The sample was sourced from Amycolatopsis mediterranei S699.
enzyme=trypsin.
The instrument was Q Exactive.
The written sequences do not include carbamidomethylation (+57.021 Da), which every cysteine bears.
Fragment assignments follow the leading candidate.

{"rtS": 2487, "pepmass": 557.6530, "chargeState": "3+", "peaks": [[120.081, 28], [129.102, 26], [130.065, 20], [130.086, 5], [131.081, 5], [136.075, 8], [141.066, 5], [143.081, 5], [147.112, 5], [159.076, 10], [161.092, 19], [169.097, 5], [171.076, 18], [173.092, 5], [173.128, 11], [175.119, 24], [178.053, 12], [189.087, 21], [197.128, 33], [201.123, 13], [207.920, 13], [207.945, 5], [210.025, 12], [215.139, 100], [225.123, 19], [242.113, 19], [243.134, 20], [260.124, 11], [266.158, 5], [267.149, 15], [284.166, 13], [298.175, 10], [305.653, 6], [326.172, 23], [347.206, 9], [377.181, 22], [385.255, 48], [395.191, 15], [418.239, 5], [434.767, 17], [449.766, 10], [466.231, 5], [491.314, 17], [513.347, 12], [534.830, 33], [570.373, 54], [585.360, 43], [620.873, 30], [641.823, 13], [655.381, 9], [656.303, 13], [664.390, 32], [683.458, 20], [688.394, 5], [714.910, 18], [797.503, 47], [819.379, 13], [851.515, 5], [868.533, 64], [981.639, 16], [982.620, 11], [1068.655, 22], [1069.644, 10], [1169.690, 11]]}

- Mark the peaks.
  131.08  SA-CO internal
141.07  SA-H2O internal
159.08  SA internal
161.09  TS-CO internal
171.08  TS-H2O internal
173.09  AT internal
173.13  SL-CO internal
175.12  y1+
189.09  TS internal
201.12  SL internal
215.14  a2+
225.12  b2-H2O+
242.11  TSA-H2O internal
243.13  b2+
260.12  TSA internal
326.17  b3-H2O+
385.26  y3+
434.77  y8++
491.31  y9++
513.35  y4+
534.83  y10++
570.37  y5+
585.36  y11++
620.87  y12++
655.38  y13-H2O++
664.39  y13++
683.46  y6+
714.91  y14++
797.50  y7+
851.52  y8-NH3+
868.53  y8+
1068.66  y10+
1169.69  y11+

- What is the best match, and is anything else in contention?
  ELTSATSLANLGKPLR
Reliability: confident
Not ruled out: none

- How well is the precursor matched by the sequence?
  Calculation gives m/z 557.6527, hence an error of +0.5 ppm.

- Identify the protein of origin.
  ABC-type quaternary amine transporter (RAM_00490, A0A9R0U5C7), residues 313 to 328.

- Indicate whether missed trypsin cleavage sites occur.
  Zero missed sites.